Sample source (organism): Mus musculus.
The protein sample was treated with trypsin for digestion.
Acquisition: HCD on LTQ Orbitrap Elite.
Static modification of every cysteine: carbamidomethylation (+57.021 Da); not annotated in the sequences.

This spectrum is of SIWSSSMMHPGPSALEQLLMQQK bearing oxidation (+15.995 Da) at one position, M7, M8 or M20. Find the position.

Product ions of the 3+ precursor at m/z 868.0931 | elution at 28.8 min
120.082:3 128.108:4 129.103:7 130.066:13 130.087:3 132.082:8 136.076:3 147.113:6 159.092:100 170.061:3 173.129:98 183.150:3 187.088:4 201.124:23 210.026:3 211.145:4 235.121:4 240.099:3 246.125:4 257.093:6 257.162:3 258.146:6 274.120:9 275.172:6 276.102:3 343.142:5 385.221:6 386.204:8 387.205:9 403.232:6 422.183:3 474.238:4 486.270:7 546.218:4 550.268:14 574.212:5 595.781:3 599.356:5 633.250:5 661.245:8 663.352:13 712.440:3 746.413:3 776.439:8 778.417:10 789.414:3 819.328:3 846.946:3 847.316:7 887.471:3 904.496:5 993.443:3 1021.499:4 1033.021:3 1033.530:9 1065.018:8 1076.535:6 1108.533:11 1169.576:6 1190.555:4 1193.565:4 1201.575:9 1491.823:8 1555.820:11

A fit to y4+ at 550.268, y5+ at 663.352 and y14+ at 1555.820 is obtained with M20 and not with M8. There is a fit between y4+ at 550.268, y5+ at 663.352 and y14+ at 1555.820 and M20, and none between y4+ at 550.268, y5+ at 663.352 and y14+ at 1555.820 and M7. Result: site M20, SIWSSSMMHPGPSALEQLLM[+15.9949]QQK.

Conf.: 99%
What each peak is:
- immonium W, 159.092
- a2+, 173.129
- b2+, 201.124
- y4+, 550.268
- y5+, 663.352
- y20++, 1108.533
- y14+, 1555.820
- y14++, 778.417
- y21++, 1201.575
- y8+, 1033.530
- internal-WS, 274.120
- b3+, 387.205
- y19++, 1065.018
- y3-NH3+, 386.204
- y14-CH4SO+, 1491.823
- y6+, 776.439
- y4-CH4SO+, 486.270
- y1-H2O+, 129.103
- y21-CH4SO++, 1169.576
- y20-CH4SO++, 1076.535
- y2-NH3+, 258.146
- y3-H2O+, 385.221
- y3+, 403.232
- y2+, 275.172
- y1+, 147.113
- y7+, 904.496
- y5-CH4SO+, 599.356
- y18++, 1021.499
- b4+, 474.238
- internal-WS-CO, 246.125
- internal-HP, 235.121
- y19-CH4SO++, 1033.021
- y2-H2O+, 257.162
- y1-NH3+, 130.087
- y7-NH3+, 887.471
- internal-M[+15.9949]Q, 276.102
- y14-CH4SO++, 746.413
- y6-CH4SO+, 712.440
- y15++, 846.946